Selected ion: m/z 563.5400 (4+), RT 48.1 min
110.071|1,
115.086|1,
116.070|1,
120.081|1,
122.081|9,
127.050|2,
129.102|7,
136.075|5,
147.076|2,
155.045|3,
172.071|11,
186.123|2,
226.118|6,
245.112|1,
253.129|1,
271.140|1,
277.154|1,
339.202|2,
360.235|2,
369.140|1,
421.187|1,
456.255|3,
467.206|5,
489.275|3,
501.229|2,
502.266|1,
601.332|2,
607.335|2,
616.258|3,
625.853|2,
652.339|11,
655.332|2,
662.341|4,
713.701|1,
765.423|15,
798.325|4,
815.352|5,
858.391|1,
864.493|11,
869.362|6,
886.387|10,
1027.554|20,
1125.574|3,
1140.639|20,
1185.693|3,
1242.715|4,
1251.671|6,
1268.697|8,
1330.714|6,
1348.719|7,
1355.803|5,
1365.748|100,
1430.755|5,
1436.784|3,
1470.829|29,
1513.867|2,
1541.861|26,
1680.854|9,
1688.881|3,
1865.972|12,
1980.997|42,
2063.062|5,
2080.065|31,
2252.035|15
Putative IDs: {"GNVDGKDEAPQLYVLYEKGR": "firm, 99%"}
Molecular formula: C99H155N27O33; Explained intensity: 70%; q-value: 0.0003; Protein match: Sialidase-1 (NEU1, A6BMK7); Taxon: Bos taurus; Measured neutral mass: 2250.131 Da; Residues whose order the peaks leave open: G1-N2, G5-K6, D7-E8, K18-R20
Assignments:
136.075 → imm(Y)
155.045 → b2-17
172.071 → b2
186.123 → internal GK
226.118 → internal PQ
253.129 → b3-18
271.140 → b3
277.154 → internal LY
339.202 → internal PQL
360.235 → y3
369.140 → b4-17
489.275 → y4
502.266 → internal PQLY
601.332 → internal PQLYV
625.853 → y10-18^2
652.339 → y5
765.423 → y6
798.325 → b8-17
815.352 → b8
858.391 → a9
864.493 → y7
869.362 → b9-17
886.387 → b9
1027.554 → y8
1140.639 → y9
1251.671 → y10-17
1268.697 → y10
1348.719 → y11-17
1365.748 → y11
1436.784 → y12
1680.854 → y14
1865.972 → y16
1980.997 → y17
2080.065 → y18

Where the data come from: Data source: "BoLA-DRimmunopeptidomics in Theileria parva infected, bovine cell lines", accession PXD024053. The sample was prepared from Bos taurus. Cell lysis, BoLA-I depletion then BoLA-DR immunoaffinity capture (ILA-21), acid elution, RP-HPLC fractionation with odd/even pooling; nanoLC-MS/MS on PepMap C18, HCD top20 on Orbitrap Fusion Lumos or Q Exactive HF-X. These peptides were analyzed without prior protease digestion.